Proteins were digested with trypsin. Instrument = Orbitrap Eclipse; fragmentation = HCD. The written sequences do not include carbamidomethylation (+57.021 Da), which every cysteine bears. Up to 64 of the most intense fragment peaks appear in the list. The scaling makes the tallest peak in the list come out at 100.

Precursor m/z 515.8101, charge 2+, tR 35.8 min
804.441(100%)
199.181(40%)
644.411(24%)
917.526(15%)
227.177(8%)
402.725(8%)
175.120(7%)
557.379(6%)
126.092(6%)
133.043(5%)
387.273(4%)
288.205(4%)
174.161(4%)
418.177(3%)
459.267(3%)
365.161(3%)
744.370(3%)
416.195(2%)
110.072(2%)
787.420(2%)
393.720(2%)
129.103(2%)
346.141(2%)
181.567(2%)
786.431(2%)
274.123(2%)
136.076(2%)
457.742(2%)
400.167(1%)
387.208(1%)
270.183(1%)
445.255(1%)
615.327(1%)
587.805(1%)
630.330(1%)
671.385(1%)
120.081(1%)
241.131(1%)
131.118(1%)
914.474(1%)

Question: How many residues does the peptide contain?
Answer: It contains 8 residues.

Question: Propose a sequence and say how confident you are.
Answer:
- IICSK[+42.0106]VIR (secure, 99%)

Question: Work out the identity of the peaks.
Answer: 175.120 [y1+ +R], 288.205 [y2+ +I], 387.273 [y3+ +V], 557.379 [y4+ +K[+42.0106]], 644.411 [y5+ +S], 804.441 [y6+ +C], 402.725 [y6++], 917.526 [y7+ +I], 459.267 [y7++], 227.177 [b2+ +II], 387.208 [b3+ +C], 786.431 [y6-H2O+], 787.420 [y6-NH3+], 393.720 [y6-H2O++], 199.181 [a2+], 270.183 [int K[+42.0106]V], 274.123 [int IC], 400.167 [int CSK[+42.0106]-H2O], 418.177 [int CSK[+42.0106]], 126.092 [imm. K(ac)-NH3], 133.043 [imm. C(cam)]

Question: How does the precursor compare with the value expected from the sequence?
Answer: The expected m/z is 515.8075, making the error +5.0 ppm.

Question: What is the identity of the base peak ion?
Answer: The peak at m/z 804.441 belongs to y6+, i.e. the last 6 residues (CSKVIR), charge 1+.